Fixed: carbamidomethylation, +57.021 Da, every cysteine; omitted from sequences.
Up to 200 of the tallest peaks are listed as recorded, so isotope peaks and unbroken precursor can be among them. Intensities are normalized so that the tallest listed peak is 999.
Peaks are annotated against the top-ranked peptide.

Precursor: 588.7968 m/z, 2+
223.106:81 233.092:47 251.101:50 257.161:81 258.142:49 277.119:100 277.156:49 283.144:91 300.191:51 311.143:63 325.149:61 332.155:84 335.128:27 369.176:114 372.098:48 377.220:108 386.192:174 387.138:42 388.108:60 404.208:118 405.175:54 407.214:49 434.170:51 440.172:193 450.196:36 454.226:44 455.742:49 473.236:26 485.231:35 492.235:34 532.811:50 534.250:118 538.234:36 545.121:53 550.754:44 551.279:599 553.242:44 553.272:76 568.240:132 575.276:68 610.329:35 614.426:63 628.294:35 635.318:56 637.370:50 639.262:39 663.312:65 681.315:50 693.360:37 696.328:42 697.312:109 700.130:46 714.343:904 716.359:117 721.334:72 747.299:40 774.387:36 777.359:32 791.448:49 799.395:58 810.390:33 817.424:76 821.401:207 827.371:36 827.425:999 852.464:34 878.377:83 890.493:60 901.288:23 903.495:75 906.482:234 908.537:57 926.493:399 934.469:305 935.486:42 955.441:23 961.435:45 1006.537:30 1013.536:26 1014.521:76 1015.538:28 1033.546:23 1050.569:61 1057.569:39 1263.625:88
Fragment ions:
a(2)	223.106
b(2)-H2O	233.092
b(2)	251.101
y(2)-H2O	257.161
y(2)-NH3	258.142
FE internal	277.119
LY internal	277.156
SVL internal	300.191
b(3)-H2O	332.155
y(3)	404.208
FEQ internal	405.175
y(4)-NH3	534.250
y(4)	551.279
YFEQ internal	568.240
y(5)-H2O	696.328
y(5)-NH3	697.312
y(5)	714.343
y(6)	827.425
y(7)	926.493
Peptide candidates:
#1 YSVLYFEQK	high, 99%
Molecular formula: C57H81N11O16
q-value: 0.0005
Observed mass: 1175.579 Da

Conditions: The specimen is from Mus musculus. The sample: material: sperm from caudal epididymis; time: 8 weeks old; multiplexed genotypes: Tmem232 knockout and wild type. Proteolytic enzyme: trypsin. The peptides were measured on timsTOF Pro. The software merged each recognised isotope cluster into one peak at charge 1.